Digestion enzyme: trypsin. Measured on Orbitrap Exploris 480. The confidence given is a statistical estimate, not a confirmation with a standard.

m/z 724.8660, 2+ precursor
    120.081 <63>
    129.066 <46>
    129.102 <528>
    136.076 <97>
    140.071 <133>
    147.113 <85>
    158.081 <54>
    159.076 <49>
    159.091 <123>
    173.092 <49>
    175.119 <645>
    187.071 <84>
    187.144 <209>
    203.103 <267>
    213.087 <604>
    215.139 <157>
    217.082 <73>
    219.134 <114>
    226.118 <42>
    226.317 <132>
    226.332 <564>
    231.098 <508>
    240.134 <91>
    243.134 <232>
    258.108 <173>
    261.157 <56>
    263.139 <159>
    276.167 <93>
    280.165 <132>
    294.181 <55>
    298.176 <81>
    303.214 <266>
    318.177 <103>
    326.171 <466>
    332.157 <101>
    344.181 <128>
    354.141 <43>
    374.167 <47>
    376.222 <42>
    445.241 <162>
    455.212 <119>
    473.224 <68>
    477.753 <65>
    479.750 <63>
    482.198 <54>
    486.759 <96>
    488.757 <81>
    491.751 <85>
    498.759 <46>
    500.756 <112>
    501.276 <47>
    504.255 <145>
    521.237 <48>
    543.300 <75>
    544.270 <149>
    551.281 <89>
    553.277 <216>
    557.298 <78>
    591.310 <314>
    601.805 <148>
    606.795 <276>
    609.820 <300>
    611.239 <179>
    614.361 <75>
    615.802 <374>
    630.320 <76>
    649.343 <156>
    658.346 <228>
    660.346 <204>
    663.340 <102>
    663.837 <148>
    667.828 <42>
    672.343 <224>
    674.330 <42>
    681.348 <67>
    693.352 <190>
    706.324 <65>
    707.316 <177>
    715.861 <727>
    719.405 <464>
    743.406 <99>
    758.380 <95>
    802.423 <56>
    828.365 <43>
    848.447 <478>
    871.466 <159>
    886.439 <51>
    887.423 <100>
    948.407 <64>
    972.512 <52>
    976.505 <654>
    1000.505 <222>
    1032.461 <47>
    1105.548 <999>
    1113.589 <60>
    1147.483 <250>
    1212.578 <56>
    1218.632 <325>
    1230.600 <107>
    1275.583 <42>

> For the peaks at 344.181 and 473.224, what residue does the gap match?
Spacing 129.043 -> glutamate (E), residue mass 129.043.

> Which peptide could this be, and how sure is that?
ETIEQEKRSEIS - 0.99

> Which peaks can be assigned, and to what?
1105.55 = y9; 715.86 = p-H2O²⁺; 976.51 = y8; 213.09 = b2-H2O; 231.10 = b2; 848.45 = y7; 326.17 = b3-H2O; 719.41 = y6; 615.80 = b10²⁺; 1218.63 = y10; 591.31 = y5; 609.82 = y10²⁺; 606.80 = b10-H2O²⁺; 203.10 = a2; 243.13 = int. IE; 672.34 = b11²⁺; 553.28 = y9²⁺; 187.14 = int. TI-CO; 660.35 = y11²⁺; 258.11 = int. EQ; 215.14 = int. TI; 544.27 = y9-H2O²⁺; 663.84 = b11-NH3²⁺; 344.18 = b3; 455.21 = b4-H2O; 219.13 = y2; 1230.60 = b10; 663.34 = b11-H2O²⁺; 551.28 = b9²⁺; 488.76 = y8²⁺; 217.08 = int. SE; 473.22 = b4; 479.75 = y8-H2O²⁺; 1212.58 = b10-H2O; 501.28 = int. EKRS; 498.76 = b8-H2O²⁺